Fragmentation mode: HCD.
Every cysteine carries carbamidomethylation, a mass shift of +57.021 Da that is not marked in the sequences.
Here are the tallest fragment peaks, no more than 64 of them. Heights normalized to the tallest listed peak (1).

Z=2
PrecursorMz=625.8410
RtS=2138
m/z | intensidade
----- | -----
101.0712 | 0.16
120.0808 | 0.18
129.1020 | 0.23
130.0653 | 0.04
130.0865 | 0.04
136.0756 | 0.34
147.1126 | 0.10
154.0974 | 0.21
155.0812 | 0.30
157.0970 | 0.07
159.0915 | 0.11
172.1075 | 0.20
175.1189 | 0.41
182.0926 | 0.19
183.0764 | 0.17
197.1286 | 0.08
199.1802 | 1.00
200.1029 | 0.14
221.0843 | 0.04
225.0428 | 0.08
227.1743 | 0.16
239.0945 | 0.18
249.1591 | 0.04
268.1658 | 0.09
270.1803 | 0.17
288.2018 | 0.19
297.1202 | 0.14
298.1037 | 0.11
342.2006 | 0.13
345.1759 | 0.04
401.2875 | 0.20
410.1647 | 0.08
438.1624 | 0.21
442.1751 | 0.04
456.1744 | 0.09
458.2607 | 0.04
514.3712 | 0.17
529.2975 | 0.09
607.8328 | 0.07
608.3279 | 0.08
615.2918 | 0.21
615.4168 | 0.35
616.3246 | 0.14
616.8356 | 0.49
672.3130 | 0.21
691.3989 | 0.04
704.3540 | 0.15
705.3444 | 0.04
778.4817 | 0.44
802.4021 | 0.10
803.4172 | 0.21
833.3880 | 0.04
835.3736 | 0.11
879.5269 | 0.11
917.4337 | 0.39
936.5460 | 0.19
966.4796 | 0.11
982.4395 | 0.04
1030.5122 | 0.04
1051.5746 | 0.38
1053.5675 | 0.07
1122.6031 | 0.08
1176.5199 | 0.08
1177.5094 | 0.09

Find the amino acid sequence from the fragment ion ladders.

Taking the precursor at m/z 625.8410 with its charge of 2+, we get a neutral mass of 1249.667 Da.

Reading the y ions from the C-terminus, with water plus a proton (19.018) as the start:
y1 175.1189: +156.1011 = R
y2 288.2018: +113.0829 = L/I
y3 401.2875: +113.0857 = L/I
y4 514.3712: +113.0837 = L/I
y5 615.4168: +101.0456 = T
y6 778.4817: +163.0649 = Y
y7 879.5269: +101.0452 = T
y8 936.5460: +57.0191 = G
y9 1051.5746: +115.0286 = D
y10 1122.6031: +71.0285 = A
Last y ion to MH+: 128.07 = Q

For the matched peptide, QADGTYTLIIR, the calculated mass is 1249.667 Da. The masses do not tell L from I, so that choice is not read from the ladders.

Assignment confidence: 99%
Marked peaks:
175.12 → y(1) +R
288.20 → y(2) +I
401.29 → y(3) +I
514.37 → y(4) +L
615.42 → y(5) +T
778.48 → y(6) +Y
879.53 → y(7) +T
936.55 → y(8) +G
1051.57 → y(9) +D
1122.60 → y(10) +A
200.10 → b(2) +QA
182.09 → b(2)-H2O
183.08 → b(2)-NH3
297.12 → b(3)-H2O
298.10 → b(3)-NH3
456.17 → b(5)-NH3
101.07 → a(1)
172.11 → a(2)
616.84 → prec-H2O 2+
199.18 → LI-CO internal
227.17 → LI internal
136.08 → Imm-Y